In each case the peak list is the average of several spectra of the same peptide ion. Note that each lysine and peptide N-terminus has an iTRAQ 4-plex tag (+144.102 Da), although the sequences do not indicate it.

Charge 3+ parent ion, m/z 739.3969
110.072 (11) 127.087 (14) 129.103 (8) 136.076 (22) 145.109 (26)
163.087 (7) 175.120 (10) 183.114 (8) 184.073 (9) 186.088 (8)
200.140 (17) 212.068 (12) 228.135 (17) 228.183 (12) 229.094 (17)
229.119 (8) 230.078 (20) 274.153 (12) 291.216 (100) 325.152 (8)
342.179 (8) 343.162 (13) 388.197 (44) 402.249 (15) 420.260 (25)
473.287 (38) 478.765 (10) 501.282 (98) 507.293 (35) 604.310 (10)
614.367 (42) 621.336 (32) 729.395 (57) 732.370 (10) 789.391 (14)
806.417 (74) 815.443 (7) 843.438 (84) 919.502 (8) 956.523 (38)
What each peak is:
291.216	y1
501.282	b3
843.438	b6
806.417	y6
729.395	b5
388.197	b2
614.367	b4
956.523	b7
473.287	a3
507.293	y3
621.336	y4
145.109	whole tag
420.260	y2
230.078	int. DN
200.140	int. NI-CO
229.094	int. NN
228.135	int. NI
402.249	y2-H2O
789.391	y6-NH3
343.162	int. IDN
274.153	b1
604.310	y4-NH3
732.370	y5-NH3
919.502	y7
186.088	int. GQ
229.119	int. ID
342.179	int. LNN
815.443	a6
Interpretation: ENIIDNLLNNIGQNSEK
Reliability: very strong
Mods: only the fixed ones
Stretches of unproven order: L8-N10, G12-Q13

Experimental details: The sample comes from Plasmodium falciparum. MS2 fragmentation method: HCD.